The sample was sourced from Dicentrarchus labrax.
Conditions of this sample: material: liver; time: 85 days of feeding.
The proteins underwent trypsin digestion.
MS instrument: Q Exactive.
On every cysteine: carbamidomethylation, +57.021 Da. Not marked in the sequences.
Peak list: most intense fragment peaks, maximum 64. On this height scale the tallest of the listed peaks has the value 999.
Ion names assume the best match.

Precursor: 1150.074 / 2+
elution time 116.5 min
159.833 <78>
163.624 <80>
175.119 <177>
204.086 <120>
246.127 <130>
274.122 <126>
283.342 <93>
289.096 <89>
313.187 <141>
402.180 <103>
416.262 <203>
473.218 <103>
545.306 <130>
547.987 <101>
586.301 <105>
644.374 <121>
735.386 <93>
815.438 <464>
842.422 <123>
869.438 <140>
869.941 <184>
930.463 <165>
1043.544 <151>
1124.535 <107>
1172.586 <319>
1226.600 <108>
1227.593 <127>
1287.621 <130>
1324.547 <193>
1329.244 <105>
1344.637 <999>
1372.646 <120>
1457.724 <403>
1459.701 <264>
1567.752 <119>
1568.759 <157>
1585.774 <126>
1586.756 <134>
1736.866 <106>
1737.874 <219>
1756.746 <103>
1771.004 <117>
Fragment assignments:
ion	m/z
y1	175.119
internal CL-28	246.127
internal CL	274.122
internal QC	289.096
b3	313.187
internal QCL	402.180
y3	416.262
b4	473.218
y4	545.306
b5	586.301
y5	644.374
y7	815.438
b7	842.422
y8	930.463
y9	1043.544
y10	1172.586
y11	1287.621
y12	1344.637
y13	1457.724
y14-17	1568.759
y14	1585.774
Possible identities:
1. LAQCLQQIGDELDGNVELQR (99%)
Mods: only the fixed ones; Theoretical neutral mass: 2298.1274 Da; Matched intensity: 62%; Order taken from the database: L1-Q3, G14-N15, L18-Q19